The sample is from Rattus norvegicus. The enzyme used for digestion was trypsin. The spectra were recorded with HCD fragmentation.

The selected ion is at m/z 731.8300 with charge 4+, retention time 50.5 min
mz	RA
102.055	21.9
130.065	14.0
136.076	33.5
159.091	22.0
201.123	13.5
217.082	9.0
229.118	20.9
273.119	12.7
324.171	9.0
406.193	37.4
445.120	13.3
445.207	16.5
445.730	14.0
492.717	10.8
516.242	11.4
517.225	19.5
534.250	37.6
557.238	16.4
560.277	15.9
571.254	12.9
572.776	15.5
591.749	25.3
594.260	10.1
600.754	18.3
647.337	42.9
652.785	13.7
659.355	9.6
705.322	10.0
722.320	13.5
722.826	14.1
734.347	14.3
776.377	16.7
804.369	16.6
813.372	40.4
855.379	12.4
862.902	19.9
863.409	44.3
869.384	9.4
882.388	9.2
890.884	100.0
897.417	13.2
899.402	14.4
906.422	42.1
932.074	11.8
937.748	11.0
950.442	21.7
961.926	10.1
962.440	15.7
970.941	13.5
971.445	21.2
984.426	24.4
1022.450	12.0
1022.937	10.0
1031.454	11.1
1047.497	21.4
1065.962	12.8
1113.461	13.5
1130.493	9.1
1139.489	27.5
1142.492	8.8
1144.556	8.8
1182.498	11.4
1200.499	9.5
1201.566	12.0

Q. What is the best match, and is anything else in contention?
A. LDVSHSDTEESVTDHAGPPSSELQGSDK
How sure: 99%

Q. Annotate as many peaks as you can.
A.
mz,ion
102.055,Imm-E
201.123,a2
217.082,internal DT
229.118,b2
273.119,internal QGS
324.171,y6++
406.193,y4
492.717,b9++
516.242,y5-H2O
517.225,y5-NH3
534.250,y5
557.238,b10++
572.776,y11++
591.749,b11-H2O++
594.260,b17+++
600.754,b11++
647.337,y6
776.377,y7
804.369,y16-H2O++
813.372,y16++
855.379,b8
862.902,y17++
863.409,y8
890.884,b17++
897.417,y18-H2O++
899.402,y26+++
906.422,y18++
937.748,y27+++
950.442,y9
962.440,y19-NH3++
970.941,y19++
971.445,y19++ isotope
984.426,b9
1022.450,b20-H2O++
1031.454,b20++
1047.497,y10
1065.962,b21-H2O++
1113.461,b10
1130.493,b22-H2O++
1139.489,b22++
1144.556,y11
1182.498,b11-H2O
1200.499,b11
1201.566,y12